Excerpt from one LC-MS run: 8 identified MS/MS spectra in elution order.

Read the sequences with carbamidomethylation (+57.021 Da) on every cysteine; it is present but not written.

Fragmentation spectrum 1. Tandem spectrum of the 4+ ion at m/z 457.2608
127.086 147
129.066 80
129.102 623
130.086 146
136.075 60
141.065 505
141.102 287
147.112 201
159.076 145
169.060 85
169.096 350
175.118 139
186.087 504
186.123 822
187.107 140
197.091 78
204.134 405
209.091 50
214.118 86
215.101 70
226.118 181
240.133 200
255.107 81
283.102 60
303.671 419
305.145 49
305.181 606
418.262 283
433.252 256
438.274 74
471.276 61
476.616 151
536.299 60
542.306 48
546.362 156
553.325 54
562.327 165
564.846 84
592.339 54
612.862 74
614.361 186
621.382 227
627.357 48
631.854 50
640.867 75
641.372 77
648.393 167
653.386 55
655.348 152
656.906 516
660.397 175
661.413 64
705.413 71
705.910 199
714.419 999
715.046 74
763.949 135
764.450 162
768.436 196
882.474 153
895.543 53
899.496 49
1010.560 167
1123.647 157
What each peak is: 147.112 [y1], 204.134 [y2], 305.181 [y3], 418.262 [y4], 546.362 [y5], 660.397 [y6], 564.846 [y10++], 621.382 [y11++], 656.906 [y12++], 438.274 [y12+++], 714.419 [y13++], 476.616 [y13+++], 763.949 [y14++], 186.087 [b3], 129.102 [y1-H2O], 130.086 [y1-NH3], 186.123 [y2-H2O], 187.107 [y2-NH3], 648.393 [y12-NH3++], 705.413 [y13-H2O++], 705.910 [y13-NH3++], 283.102 [b4-NH3], 129.066 [int. GA], 141.065 [int. TG-H2O], 159.076 [int. TG], 214.118 [int. NV], 215.101 [int. VD], 764.450 [y14++ isotope]
Ranked matches:
1. GGANVDALRAQLNKLTGK [confident, 99%]
PTMs: none
Formula: C77H136N26O25
Monoisotopic mass: 1825.0170 Da
Precursor error: -1.6 ppm
Observed mass: 1825.014 Da

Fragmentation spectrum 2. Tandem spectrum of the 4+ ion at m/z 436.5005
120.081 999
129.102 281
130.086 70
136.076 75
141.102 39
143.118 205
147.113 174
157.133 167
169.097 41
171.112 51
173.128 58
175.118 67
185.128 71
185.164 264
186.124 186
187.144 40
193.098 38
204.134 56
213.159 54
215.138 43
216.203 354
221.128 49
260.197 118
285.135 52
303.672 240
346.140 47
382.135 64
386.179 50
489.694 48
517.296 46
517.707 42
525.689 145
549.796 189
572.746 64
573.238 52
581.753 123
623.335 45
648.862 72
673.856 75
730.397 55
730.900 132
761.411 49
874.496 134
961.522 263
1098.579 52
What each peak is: 147.113 [y1], 761.411 [y6], 874.496 [y7], 961.522 [y8], 1098.579 [y9], 549.796 [y9++], 623.335 [y10++], 673.856 [y11++], 730.397 [y12++], 185.128 [b2], 129.102 [y1-H2O], 130.086 [y1-NH3], 157.133 [a2], 143.118 [int. AV-CO], 171.112 [int. AV], 185.164 [int. VI-CO], 187.144 [int. IT-CO], 213.159 [int. VI], 215.138 [int. IT], 285.135 [int. FH], 386.179 [int. TFH], 120.081 [Imm-F]
Ranked matches:
1. IAVITFHSLEDRLTK [confident, 99%]
PTMs: none
Formula: C79H131N21O23
Monoisotopic mass: 1741.9727 Da
Precursor error: +0.1 ppm
Observed mass: 1741.973 Da

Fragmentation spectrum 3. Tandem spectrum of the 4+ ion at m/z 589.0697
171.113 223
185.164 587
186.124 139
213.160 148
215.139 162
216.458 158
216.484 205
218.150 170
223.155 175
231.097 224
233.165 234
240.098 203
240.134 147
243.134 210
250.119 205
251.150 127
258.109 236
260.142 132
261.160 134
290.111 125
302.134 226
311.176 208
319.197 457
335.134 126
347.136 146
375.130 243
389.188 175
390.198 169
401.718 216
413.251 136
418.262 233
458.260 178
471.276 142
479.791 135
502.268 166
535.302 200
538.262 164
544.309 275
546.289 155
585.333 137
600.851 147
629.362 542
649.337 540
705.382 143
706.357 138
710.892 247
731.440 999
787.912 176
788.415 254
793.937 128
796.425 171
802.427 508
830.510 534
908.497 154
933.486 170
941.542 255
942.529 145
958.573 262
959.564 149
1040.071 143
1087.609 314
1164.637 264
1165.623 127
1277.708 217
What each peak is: 218.150 [y2], 319.197 [y3], 418.262 [y4], 731.440 [y7], 830.510 [y8], 958.573 [y9], 479.791 [y9++], 1087.609 [y10], 544.309 [y10++], 600.851 [y11++], 629.362 [y12++], 710.892 [y13++], 796.425 [y15++], 260.142 [b2], 389.188 [b3], 502.268 [b4], 649.337 [b5], 933.486 [b8], 941.542 [y9-NH3], 471.276 [y9-NH3++], 535.302 [y10-H2O++], 787.912 [y15-NH3++], 171.113 [int. IG], 215.139 [int. EL-CO], 233.165 [int. LF-CO], 240.098 [int. EQ-H2O], 243.134 [int. EL], 258.109 [int. EQ], 261.160 [int. LF], 335.134 [int. GNY], 413.251 [int. VGQK], 788.415 [y15-NH3++ isotope]
Ranked matches:
1. MKELFIGNYGLEQVGQKVTAK [confident, 99%]
PTMs: none
Formula: C106H173N27O31S
Monoisotopic mass: 2352.2512 Da
Precursor error: -0.6 ppm
Observed mass: 2352.250 Da

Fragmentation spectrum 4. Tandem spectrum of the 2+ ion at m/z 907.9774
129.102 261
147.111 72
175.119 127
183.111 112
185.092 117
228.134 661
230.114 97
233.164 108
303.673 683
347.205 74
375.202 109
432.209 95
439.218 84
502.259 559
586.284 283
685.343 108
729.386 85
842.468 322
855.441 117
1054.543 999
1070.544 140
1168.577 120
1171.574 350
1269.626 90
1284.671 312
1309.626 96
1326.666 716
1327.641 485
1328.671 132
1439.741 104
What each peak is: 147.111 [y1], 439.218 [y3], 586.284 [y4], 685.343 [y5], 855.441 [y7], 1070.544 [y9], 1171.574 [y10], 1284.671 [y11], 432.209 [b5], 129.102 [y1-H2O], 185.092 [b2-H2O]
Ranked matches:
1. TTTGAVLTSQGLVFYEK [fairly confident, 90%]
PTMs: none
Formula: C82H131N19O27
Monoisotopic mass: 1813.9462 Da
Precursor error: -3.3 ppm
Observed mass: 1813.940 Da
Probably co-isolated: GAVFIGTNPDLNIPTER [z=2] - 175.119 [y1], 228.134 [b3], 375.202 [b4], 502.259 [y4], 729.386 [y6], 842.468 [y7], 1054.543 [y9], 1269.626 [y11], 1439.741 [y13]

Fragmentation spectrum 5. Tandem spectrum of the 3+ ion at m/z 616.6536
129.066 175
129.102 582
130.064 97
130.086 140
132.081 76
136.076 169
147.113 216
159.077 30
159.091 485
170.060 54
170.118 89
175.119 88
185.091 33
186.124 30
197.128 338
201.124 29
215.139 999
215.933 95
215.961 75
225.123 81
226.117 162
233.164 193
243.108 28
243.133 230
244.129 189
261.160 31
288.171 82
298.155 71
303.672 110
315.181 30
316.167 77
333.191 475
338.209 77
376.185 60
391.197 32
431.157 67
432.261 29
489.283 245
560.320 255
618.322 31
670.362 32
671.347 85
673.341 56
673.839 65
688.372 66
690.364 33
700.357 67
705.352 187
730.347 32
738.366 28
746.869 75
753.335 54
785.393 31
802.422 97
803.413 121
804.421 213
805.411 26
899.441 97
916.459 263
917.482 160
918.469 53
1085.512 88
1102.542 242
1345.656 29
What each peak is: 147.113 [y1], 333.191 [y2], 432.261 [y3], 489.283 [y4], 560.320 [y5], 688.372 [y6], 802.422 [y7], 916.459 [y8], 1102.542 [y9], 1345.656 [y11], 673.341 [y11++], 746.869 [y12++], 803.413 [y13++], 243.133 [b2], 618.322 [b5], 129.102 [y1-H2O], 130.086 [y1-NH3], 315.181 [y2-H2O], 316.167 [y2-NH3], 671.347 [y6-NH3], 785.393 [y7-NH3], 899.441 [y8-NH3], 1085.512 [y9-NH3], 738.366 [y12-NH3++], 225.123 [b2-H2O], 338.209 [b3-H2O], 215.139 [a2], 129.066 [int. AG], 233.164 [int. LF-CO], 243.108 [int. NQ], 244.129 [int. DK], 261.160 [int. LF], 376.185 [int. LFD], 391.197 [int. FDK], 159.091 [Imm-W], 673.839 [y11++ isotope]
Ranked matches:
1. EILFDKWNNQAGVWK [confident, 99%]
PTMs: none
Formula: C87H126N22O23
Monoisotopic mass: 1846.9366 Da
Precursor error: +1.3 ppm
Observed mass: 1846.939 Da

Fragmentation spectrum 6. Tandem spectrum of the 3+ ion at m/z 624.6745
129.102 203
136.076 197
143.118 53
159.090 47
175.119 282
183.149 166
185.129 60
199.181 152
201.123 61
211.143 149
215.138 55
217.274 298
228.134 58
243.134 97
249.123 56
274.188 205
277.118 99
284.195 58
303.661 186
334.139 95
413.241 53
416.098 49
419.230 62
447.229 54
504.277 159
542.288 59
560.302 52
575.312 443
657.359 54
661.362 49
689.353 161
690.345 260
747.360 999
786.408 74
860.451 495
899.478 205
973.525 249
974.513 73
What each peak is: 175.119 [y1], 274.188 [y2], 504.277 [y4], 575.312 [y5], 690.345 [y6], 747.360 [y7], 860.451 [y8], 973.525 [y9], 277.118 [b2], 334.139 [b3], 447.229 [b4], 560.302 [b5], 689.353 [b6], 786.408 [b7], 899.478 [b8], 542.288 [b5-H2O], 249.123 [a2], 419.230 [a4], 183.149 [int. PI-CO], 211.143 [int. PI], 215.138 [int. IE-CO], 243.134 [int. IE], 284.195 [int. GLI], 413.241 [int. EGLI]
Ranked matches:
1. FEGLIEPIILGDATEVR [confident, 99%]
PTMs: none
Formula: C85H138N20O27
Monoisotopic mass: 1871.0040 Da
Precursor error: -1.3 ppm
Observed mass: 1871.002 Da

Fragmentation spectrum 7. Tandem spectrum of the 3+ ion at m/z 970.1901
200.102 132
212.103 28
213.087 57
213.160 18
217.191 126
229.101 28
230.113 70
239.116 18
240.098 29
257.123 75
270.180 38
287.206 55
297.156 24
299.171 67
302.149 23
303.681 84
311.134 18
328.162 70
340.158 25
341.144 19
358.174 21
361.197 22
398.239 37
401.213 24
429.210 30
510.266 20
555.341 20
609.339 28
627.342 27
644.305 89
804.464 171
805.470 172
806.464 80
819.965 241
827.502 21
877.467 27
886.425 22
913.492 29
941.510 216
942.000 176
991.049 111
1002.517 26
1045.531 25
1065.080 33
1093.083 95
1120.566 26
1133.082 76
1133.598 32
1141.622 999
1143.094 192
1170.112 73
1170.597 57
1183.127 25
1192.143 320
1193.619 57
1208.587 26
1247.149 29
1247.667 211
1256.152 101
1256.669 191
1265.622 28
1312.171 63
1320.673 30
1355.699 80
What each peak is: 819.965 [y15++], 877.467 [y16++], 941.510 [y18++], 991.049 [y19++], 1093.083 [y21++], 1141.622 [y22++], 1192.143 [y23++], 1256.152 [y24++], 1355.699 [y26++], 270.180 [b3], 398.239 [b4], 627.342 [b6], 555.341 [y5-NH3], 1133.082 [y22-NH3++], 1183.127 [y23-H2O++], 1247.149 [y24-H2O++], 1247.667 [y24-NH3++], 609.339 [b6-H2O], 200.102 [int. AQ], 212.103 [int. QT-H2O], 213.160 [int. VL], 230.113 [int. QT], 257.123 [int. QQ], 299.171 [int. VAQ], 302.149 [int. PGF], 328.162 [int. AQQ], 340.158 [int. QQT-H2O], 358.174 [int. QQT], 429.210 [int. AQQT]
Ranked matches:
1. VVAQQTPGFVGADLENVLNEAALVAARR [fairly confident, 90%]
PTMs: none
Formula: C127H210N38O40
Monoisotopic mass: 2907.5567 Da
Precursor error: -2.8 ppm
Observed mass: 2907.548 Da

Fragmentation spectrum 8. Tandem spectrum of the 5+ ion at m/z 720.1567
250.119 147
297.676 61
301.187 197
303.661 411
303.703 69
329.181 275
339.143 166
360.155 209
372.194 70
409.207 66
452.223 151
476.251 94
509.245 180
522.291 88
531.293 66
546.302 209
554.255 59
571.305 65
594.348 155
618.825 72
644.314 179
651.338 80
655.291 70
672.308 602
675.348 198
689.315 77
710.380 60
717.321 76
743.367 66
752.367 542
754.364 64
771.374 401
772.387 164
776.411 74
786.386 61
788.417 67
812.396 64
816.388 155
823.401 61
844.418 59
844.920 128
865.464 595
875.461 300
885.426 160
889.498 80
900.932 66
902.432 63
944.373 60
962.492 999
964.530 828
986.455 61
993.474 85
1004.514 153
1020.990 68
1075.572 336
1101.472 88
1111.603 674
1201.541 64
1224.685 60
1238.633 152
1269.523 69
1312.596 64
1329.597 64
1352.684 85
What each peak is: 546.302 [y4], 675.348 [y5], 788.417 [y6], 875.461 [y7], 962.492 [y8], 1075.572 [y9], 1238.633 [y10], 1352.684 [y11], 1020.990 [y17++], 339.143 [b3], 452.223 [b4], 509.245 [b5], 672.308 [b6], 771.374 [b7], 885.426 [b8], 986.455 [b9], 1329.597 [b12], 900.932 [b16++], 655.291 [b6-NH3], 1312.596 [b12-NH3], 993.474 [b18-NH3++], 644.314 [a6], 360.155 [int. PFD], 689.315 [int. PFDSLE]
Ranked matches:
1. NSHLGYVNTDDIKVPFDSLENYISSIEHYVK [confident, 99%]
PTMs: none
Formula: C162H242N40O53
Monoisotopic mass: 3595.7471 Da
Precursor error: +0.0 ppm
Observed mass: 3595.747 Da

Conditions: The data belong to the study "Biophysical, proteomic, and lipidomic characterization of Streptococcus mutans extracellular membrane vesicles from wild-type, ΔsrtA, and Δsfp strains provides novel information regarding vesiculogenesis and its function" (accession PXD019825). Origin (species): Streptococcus mutans serotype C. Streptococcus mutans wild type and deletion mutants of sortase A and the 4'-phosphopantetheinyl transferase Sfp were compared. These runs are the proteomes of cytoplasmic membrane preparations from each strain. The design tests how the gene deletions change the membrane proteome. Experimental condition: material: cytoplasmic membrane; medium: Terleckyj defined medium; genotype: wild type. Enzyme used for proteolysis: trypsin. The instrument in this experiment was Q Exactive HF.